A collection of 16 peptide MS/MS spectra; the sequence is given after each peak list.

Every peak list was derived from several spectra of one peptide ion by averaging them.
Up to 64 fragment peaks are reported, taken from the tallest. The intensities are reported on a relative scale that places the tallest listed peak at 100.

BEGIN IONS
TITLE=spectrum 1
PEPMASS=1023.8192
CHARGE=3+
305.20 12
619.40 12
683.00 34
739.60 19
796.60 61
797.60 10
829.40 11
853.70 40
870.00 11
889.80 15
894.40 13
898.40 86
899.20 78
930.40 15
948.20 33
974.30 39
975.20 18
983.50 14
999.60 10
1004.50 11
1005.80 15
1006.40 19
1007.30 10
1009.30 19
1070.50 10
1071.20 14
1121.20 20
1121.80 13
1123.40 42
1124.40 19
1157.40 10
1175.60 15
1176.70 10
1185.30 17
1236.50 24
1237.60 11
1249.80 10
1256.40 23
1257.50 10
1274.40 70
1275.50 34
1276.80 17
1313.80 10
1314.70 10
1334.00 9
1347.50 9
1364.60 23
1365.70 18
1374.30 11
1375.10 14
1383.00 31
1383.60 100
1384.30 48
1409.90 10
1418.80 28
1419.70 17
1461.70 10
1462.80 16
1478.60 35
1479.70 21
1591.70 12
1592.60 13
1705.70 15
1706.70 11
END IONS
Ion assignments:
  305.20 y3 +ASK
  619.40 y6 +TNV
  894.40 y8 +C[+57.0215]D
  1009.30 y9 +D
  1123.40 y10 +N
  1236.50 y11 +L
  1364.60 y12 +Q
  683.00 y12(2+)
  1591.70 y14 +NI
  870.00 y15(2+) +F
  898.40 y16(2+) +G
  948.20 y17(2+) +V
  983.50 y18(2+) +A
  1070.50 y20(2+) +SS
  1121.20 y21(2+) +T
  1185.30 y23(2+) +GA
  1249.80 y24(2+) +E
  1313.80 y25(2+) +Q
  829.40 b9
  930.40 b10 +T
  1175.60 b13 +SSA
  1274.40 b14 +V
  1478.60 b16 +GF
  1592.60 b17 +N
  1705.70 b18 +I
  853.70 b18(2+)
  974.30 b20(2+) +QL
  1276.80 b25(2+)
  1334.00 b26(2+) +N
  1383.60 b27(2+) +V
  1418.80 b28(2+) +A
  1347.50 y12-NH3
  1157.40 b13-H2O
  1374.30 b27-H2O(2+)
  739.60 b16(2+) or y13(2+)
  796.60 b17(2+) or y14(2+)
  1124.40 y10 13C
  1176.70 b13 13C
  1237.60 y11 13C
  1275.50 b14 13C
  1365.70 y12 13C
  1479.70 b16 13C
  1706.70 b18 13C
Sequence: TASLAQEGATSSAVGFNIQLNDC[+57.0215]DTNVASK
Estimated confidence: 99%
Chemical formula: C126H205N37O50S
Taxon: Escherichia coli

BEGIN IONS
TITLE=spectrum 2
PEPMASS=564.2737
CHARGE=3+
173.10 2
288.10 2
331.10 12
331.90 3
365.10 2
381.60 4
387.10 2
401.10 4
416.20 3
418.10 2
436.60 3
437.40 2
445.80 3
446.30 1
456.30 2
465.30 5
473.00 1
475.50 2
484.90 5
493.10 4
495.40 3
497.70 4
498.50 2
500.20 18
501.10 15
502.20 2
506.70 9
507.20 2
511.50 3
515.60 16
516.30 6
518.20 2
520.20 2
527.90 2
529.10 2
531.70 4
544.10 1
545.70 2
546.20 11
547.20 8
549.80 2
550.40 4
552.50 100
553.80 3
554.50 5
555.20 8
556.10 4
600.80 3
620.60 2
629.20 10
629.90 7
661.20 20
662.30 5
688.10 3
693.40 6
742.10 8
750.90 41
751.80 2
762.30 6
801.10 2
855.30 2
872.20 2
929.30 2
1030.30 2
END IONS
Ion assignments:
  493.10 y4
  661.20 y6 +PA
  331.10 y6(2+)
  762.30 y7 +T
  381.60 y7(2+)
  445.80 y8(2+) +Q
  416.20 b4
  688.10 b7 +GTN
  401.10 b8(2+) +I
  929.30 b9 +Q
  465.30 b9(2+)
  1030.30 b10 +T
  515.60 b10(2+)
  629.20 y12-H2O(2+)
  750.90 y14-H2O(2+)
  506.70 b10-H2O(2+)
  546.20 y5-H2O or a6
  662.30 y6 13C
Sequence: TADQGTNIQTPAQM[+15.9949]AK
Estimated confidence: 99%
Chemical formula: C68H115N21O27S
Taxon: Escherichia coli

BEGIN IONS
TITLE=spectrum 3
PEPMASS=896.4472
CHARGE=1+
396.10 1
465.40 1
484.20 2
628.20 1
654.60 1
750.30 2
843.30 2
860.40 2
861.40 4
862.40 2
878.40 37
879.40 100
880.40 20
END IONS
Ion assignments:
  878.40 p-H2O
  879.40 p-NH3
Sequence: QNGISYSK
Estimated confidence: 90%
Chemical formula: C38H61N11O14
Taxon: Escherichia coli

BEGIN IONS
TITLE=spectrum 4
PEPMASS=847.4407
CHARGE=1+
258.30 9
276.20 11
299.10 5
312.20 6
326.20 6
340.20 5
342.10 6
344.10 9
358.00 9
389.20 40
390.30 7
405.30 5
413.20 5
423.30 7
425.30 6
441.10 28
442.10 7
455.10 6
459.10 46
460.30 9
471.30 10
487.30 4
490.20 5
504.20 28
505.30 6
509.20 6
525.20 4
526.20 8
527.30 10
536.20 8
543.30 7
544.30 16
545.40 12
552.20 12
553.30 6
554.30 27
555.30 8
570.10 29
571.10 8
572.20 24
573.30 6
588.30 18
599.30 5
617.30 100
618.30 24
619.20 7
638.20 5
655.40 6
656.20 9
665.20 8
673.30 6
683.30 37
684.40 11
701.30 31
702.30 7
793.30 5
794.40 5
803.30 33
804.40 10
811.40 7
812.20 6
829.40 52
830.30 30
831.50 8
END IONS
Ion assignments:
  276.20 y2 +EK
  389.20 y3 +I
  504.20 y4 +D
  617.30 y5 +L
  344.10 b3 +TEL
  459.10 b4 +D
  572.20 b5 +I
  701.30 b6 +E
  441.10 b4-H2O
  554.30 b5-H2O
  683.30 b6-H2O
  544.30 a5
  829.40 p-H2O
  390.30 y3 13C
  442.10 b4-H2O 13C
  460.30 b4 13C
  505.30 y4 13C
  555.30 b5-H2O 13C
  573.30 b5 13C
  618.30 y5 13C
  684.40 b6-H2O 13C
  702.30 b6 13C
Sequence: TELDIEK
Estimated confidence: 99%
Chemical formula: C36H62N8O15
Taxon: Escherichia coli

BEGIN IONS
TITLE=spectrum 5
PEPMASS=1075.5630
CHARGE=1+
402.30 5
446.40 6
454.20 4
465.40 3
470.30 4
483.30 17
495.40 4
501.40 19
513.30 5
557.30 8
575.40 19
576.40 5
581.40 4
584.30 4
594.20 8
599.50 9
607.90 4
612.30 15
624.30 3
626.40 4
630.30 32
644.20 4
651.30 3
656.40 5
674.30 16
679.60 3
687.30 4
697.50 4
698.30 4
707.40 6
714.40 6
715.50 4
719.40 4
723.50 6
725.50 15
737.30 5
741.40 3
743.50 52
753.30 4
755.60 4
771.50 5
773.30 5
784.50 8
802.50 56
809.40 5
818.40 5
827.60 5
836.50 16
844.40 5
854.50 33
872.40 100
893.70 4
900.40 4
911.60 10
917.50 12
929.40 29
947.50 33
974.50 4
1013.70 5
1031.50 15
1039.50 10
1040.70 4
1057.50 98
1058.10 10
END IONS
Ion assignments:
  575.40 y5
  674.30 y6 +V
  802.50 y7 +K
  917.50 y8 +D
  501.40 b5
  630.30 b6 +E
  743.50 b7 +L
  872.40 b8 +E
  929.40 b9 +G
  483.30 b5-H2O
  612.30 b6-H2O
  725.50 b7-H2O
  854.50 b8-H2O
  911.60 b9-H2O
  1057.50 p-H2O
  576.40 y5 13C
Sequence: TGDKVELEGK
Estimated confidence: 99%
Chemical formula: C45H78N12O18
Taxon: Escherichia coli

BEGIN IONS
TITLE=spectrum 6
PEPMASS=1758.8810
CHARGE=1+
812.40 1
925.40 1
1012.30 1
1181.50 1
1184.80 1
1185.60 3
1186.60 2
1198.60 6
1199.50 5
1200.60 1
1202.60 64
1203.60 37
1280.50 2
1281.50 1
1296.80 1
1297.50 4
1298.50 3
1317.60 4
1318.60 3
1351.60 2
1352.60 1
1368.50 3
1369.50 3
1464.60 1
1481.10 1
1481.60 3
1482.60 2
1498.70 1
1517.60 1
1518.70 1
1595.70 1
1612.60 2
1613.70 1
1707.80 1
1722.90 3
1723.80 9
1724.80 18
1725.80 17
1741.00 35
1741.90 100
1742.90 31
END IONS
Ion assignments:
  1202.60 y10
  1317.60 y11 +D
  1741.00 p-H2O
  1741.90 p-NH3
  1203.60 y10 13C
  1318.60 y11 13C
Sequence: QLAEDPFNNWVALNK
Estimated confidence: 90%
Chemical formula: C80H119N21O24
Taxon: Escherichia coli

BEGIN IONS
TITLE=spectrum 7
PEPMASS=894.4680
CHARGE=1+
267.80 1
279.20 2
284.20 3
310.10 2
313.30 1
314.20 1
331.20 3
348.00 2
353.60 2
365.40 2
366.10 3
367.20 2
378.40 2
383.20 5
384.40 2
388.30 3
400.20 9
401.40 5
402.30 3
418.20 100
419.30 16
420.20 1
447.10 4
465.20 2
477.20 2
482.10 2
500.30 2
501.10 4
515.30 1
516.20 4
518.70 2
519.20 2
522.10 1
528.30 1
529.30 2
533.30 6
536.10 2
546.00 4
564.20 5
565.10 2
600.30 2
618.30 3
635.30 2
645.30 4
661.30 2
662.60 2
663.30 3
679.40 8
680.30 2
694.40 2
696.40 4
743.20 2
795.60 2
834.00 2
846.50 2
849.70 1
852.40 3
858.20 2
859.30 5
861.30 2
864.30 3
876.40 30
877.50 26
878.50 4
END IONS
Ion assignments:
  418.20 y4
  400.20 y4-H2O
  645.30 b6-H2O
  876.40 p-H2O
  419.30 y4 13C
Sequence: VVYDSVGR
Estimated confidence: 99%
Chemical formula: C39H63N11O13
Taxon: Escherichia coli

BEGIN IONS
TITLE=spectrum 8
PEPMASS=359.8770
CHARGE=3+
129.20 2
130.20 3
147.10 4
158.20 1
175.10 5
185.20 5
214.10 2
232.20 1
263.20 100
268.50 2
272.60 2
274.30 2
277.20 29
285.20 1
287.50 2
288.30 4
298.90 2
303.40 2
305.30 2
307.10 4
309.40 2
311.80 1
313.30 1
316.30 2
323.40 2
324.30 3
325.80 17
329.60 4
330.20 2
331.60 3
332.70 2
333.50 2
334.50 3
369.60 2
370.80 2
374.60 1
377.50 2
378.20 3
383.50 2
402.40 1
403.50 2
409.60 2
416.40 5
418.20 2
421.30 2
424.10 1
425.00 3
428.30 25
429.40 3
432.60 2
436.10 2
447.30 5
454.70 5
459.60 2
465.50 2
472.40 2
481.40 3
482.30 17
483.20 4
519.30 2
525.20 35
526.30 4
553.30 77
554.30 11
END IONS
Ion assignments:
  175.10 y1 +R
  428.30 y4 +PVG
  525.20 y5 +P
  263.20 y5(2+)
  482.30 b4
  553.30 b5 +A
  277.20 b5(2+)
  325.80 b6(2+) +P
  429.40 y4 13C
  483.20 b4 13C
  526.30 y5 13C
  554.30 b5 13C
Sequence: RPDLAPPVGR
Estimated confidence: 99%
Chemical formula: C47H80N16O13
Taxon: Escherichia coli

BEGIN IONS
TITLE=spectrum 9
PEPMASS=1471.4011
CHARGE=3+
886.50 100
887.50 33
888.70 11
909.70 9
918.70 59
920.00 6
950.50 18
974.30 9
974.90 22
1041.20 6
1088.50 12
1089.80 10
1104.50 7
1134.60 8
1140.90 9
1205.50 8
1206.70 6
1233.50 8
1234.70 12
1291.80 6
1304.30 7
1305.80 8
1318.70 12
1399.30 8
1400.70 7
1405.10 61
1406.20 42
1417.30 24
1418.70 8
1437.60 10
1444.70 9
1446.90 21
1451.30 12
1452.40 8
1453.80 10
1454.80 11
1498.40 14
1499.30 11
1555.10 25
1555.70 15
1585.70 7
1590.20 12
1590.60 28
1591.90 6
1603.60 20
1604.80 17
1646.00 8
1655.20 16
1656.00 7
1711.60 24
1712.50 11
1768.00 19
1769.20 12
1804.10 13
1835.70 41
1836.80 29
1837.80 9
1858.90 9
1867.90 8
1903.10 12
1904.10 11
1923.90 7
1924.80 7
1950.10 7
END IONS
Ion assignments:
  886.50 y7
  1088.50 y9 +SD
  1318.70 y11 +TE
  1835.70 y16
  918.70 y16(2+)
  1140.90 y20(2+)
  1234.70 y22(2+) +ST
  1405.10 y25(2+) +PML
  1498.40 y27(2+) +GE
  1555.10 y28(2+) +L
  1590.60 y29(2+) +A
  1655.20 y30(2+) +E
  1711.60 y31(2+) +L
  1768.00 y32(2+) +L
  1903.10 y35(2+) +AQA
  1104.50 b11
  1233.50 b12 +E
  1646.00 y30-H2O(2+)
  1585.70 b16-H2O
  1446.90 a15
  1867.90 y34(2+) or b36-H2O(2+)
  887.50 y7 13C
  1836.80 y16 13C
Sequence: VPSNPIAQALLEALGEPMLSTSLMLPGSEFTESDPEEIKDR
Estimated confidence: 90%
Chemical formula: C192H311N47O67S2
Taxon: Escherichia coli

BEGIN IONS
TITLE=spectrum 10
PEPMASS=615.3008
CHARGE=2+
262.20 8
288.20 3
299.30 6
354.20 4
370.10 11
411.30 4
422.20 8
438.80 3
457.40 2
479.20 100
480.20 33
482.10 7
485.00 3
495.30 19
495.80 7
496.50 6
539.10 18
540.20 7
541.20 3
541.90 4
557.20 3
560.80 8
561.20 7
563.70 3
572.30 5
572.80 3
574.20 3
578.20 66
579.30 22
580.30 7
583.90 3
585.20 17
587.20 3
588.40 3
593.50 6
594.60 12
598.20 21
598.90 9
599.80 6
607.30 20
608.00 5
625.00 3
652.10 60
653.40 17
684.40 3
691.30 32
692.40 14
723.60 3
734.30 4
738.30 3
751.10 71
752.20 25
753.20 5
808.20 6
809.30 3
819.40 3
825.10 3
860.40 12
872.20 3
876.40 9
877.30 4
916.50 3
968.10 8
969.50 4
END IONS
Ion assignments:
  262.20 y2 +SR
  422.20 y3 +C[+57.0215]
  479.20 y4 +G
  578.20 y5 +V
  691.30 y6 +I
  819.40 y7 +Q
  876.40 y8 +G
  495.30 y9(2+) +I
  354.20 b3 +Q[-17.0265]EI
  411.30 b4 +G
  539.10 b5 +Q
  652.10 b6 +I
  751.10 b7 +V
  561.20 y5-NH3
  734.30 b7-NH3
  480.20 y4 13C
  540.20 b5 13C
  579.30 y5 13C
  692.40 y6 13C
  752.20 b7 13C
  877.30 y8 13C
Sequence: Q[-17.0265]EIGQIVGC[+57.0215]SR
Estimated confidence: 99%
Chemical formula: C50H84N16O18S
Taxon: Escherichia coli

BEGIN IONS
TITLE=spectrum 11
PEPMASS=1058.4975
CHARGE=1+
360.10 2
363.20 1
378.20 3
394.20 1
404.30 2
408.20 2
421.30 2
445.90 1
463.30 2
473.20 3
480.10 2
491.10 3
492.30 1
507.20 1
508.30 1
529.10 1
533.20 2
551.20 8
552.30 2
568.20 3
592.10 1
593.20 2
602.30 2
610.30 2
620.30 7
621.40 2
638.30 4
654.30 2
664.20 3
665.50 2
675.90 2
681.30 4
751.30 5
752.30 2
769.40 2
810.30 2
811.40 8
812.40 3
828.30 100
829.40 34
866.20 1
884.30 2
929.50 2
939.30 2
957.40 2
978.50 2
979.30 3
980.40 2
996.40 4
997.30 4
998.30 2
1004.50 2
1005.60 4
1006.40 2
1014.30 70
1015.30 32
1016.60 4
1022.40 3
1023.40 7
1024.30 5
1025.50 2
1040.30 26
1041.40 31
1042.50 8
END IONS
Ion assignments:
  568.20 y4
  681.30 y5 +L
  828.30 y6 +F
  957.40 y7 +E
  473.20 b4-H2O
  620.30 b5-H2O
  751.30 b6-H2O
  1040.30 p-H2O
  1041.40 p-NH3
  621.40 b5-H2O 13C
  752.30 b6-H2O 13C
  829.40 y6 13C
Sequence: TEFLFMDR
Estimated confidence: 99%
Chemical formula: C48H71N11O14S
Taxon: Escherichia coli

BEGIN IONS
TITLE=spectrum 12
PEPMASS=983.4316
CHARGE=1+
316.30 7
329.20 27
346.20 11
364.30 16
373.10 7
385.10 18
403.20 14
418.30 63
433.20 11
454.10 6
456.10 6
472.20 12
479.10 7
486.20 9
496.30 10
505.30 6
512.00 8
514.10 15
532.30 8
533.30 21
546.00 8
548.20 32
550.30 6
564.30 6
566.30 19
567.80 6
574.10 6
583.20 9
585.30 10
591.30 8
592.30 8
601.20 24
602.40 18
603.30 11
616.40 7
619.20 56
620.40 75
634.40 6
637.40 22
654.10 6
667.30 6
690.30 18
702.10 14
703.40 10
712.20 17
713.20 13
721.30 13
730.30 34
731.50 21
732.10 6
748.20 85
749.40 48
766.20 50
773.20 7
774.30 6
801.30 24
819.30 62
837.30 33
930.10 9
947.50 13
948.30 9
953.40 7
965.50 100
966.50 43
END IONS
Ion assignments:
  418.30 y4
  533.30 y5 +D
  620.40 y6 +S
  364.30 b3 +SFE
  566.30 b5 +SD
  637.40 b6 +A
  837.30 b8 +EA
  329.20 y3-H2O
  433.20 b4-H2O
  548.20 b5-H2O
  619.20 b6-H2O
  748.20 b7-H2O
  819.30 b8-H2O
  965.50 p-H2O
Sequence: SFESDAEAK
Estimated confidence: 99%
Chemical formula: C41H62N10O18
Taxon: Escherichia coli

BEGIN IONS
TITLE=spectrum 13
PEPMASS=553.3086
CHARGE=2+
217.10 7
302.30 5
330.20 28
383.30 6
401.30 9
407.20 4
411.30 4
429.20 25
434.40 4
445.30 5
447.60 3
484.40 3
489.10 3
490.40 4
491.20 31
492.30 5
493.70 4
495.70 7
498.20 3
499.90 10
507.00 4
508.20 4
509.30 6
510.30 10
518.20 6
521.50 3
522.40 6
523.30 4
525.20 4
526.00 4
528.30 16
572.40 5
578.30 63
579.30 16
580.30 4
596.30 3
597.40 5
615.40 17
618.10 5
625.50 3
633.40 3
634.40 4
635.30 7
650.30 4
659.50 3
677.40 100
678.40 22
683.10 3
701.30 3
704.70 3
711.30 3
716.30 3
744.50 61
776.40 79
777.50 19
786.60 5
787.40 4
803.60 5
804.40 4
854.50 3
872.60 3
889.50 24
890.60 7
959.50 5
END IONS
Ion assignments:
  434.40 y4
  491.20 y5 +G
  578.30 y6 +S
  677.40 y7 +V
  776.40 y8 +V
  889.50 y9 +I
  445.30 y9(2+)
  330.20 b3 +TDI
  429.20 b4 +V
  528.30 b5 +V
  615.40 b6 +S
  959.50 b10
  411.30 b4-H2O
  510.30 b5-H2O
  597.40 b6-H2O
  854.50 b9-H2O
  401.30 a4
  492.30 y5 13C
  579.30 y6 13C
  678.40 y7 13C
  777.50 y8 13C
  890.60 y9 13C
Sequence: TDIVVSGSLSK
Estimated confidence: 99%
Chemical formula: C47H84N12O18
Taxon: Escherichia coli

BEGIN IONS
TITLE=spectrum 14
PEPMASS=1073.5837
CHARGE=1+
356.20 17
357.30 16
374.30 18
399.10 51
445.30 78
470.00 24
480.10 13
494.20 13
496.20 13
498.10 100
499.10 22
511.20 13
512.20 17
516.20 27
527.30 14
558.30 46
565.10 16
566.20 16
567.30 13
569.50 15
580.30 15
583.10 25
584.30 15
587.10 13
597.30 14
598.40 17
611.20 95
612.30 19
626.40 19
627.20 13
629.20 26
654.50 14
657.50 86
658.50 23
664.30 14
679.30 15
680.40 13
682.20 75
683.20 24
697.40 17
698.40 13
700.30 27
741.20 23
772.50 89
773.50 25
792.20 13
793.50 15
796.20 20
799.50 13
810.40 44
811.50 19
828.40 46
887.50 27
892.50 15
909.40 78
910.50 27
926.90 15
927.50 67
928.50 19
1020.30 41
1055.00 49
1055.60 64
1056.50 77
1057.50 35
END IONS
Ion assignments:
  374.30 y3 +QVK
  445.30 y4 +A
  558.30 y5 +I
  657.50 y6 +V
  772.50 y7 +D
  887.50 y8 +D
  516.20 b5
  700.30 b7 +IA
  828.40 b8 +Q
  927.50 b9 +V
  356.20 y3-H2O
  399.10 b4-H2O
  498.10 b5-H2O
  611.20 b6-H2O
  682.20 b7-H2O
  810.40 b8-H2O
  909.40 b9-H2O
  1055.60 p-H2O
  499.10 b5-H2O 13C
  612.30 b6-H2O 13C
  658.50 y6 13C
  683.20 b7-H2O 13C
  773.50 y7 13C
  811.50 b8-H2O 13C
  910.50 b9-H2O 13C
  928.50 b9 13C
Sequence: SVDDVIAQVK
Estimated confidence: 99%
Chemical formula: C46H80N12O17
Taxon: Escherichia coli

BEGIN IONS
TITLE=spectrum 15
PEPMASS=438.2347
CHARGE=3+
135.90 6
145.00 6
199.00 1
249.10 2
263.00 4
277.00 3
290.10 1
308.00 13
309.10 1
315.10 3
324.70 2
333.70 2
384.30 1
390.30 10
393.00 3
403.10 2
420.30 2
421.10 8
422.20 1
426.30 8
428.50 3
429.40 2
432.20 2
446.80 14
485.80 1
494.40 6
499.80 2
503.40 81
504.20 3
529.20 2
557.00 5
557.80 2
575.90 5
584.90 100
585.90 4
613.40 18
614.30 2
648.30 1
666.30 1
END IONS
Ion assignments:
  315.10 y3 +PAK
  666.30 y6 +HTL
  446.80 y8(2+) +PE
  503.40 y9(2+) +L
  584.90 y10(2+) +Y
  390.30 y10(3+)
  613.40 y11(2+) +G
  145.00 b2 +SG
  308.00 b3 +Y
  421.10 b4 +L
  403.10 b4-H2O
  135.90 imm. Y
  422.20 b4 13C
Sequence: SGYLPEHTLPAK
Estimated confidence: 99%
Chemical formula: C60H93N15O18
Taxon: Escherichia coli

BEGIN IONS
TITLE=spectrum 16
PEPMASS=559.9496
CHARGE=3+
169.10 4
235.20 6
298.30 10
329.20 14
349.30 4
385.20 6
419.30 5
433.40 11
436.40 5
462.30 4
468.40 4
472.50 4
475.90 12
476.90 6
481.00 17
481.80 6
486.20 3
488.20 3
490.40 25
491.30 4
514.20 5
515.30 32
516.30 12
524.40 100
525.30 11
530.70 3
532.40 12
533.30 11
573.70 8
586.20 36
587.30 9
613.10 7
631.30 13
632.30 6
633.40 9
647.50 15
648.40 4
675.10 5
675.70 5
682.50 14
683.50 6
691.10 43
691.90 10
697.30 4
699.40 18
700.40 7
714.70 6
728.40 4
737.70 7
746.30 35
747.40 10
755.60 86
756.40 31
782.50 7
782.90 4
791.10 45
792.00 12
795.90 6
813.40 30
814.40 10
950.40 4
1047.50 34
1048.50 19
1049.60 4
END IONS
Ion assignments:
  329.20 y3 +GPR
  515.30 y5 +GE
  586.20 y6 +A
  699.40 y7 +L
  813.40 y8 +N
  950.40 y9 +H
  475.90 y9(2+)
  1047.50 y10 +P
  524.40 y10(2+)
  647.50 y12(2+) +FV
  691.10 y13(2+) +S
  755.60 y14(2+) +E
  791.10 y15(2+) +A
  169.10 b2 +PA
  385.20 b4 +ES
  631.30 b6 +FV
  728.40 b7 +P
  433.40 b8(2+) +H
  490.40 b9(2+) +N
  514.20 b5-H2O
  516.30 y5 13C
  587.30 y6 13C
  632.30 b6 13C
  814.40 y8 13C
  1048.50 y10 13C
Sequence: PAESFVPHNLAGEGPR
Estimated confidence: 99%
Chemical formula: C74H112N22O23
Taxon: Escherichia coli

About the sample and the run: Organism(s): Escherichia coli. Fragmented by CID. MS2 resolution: low (0.5 m/z tolerance).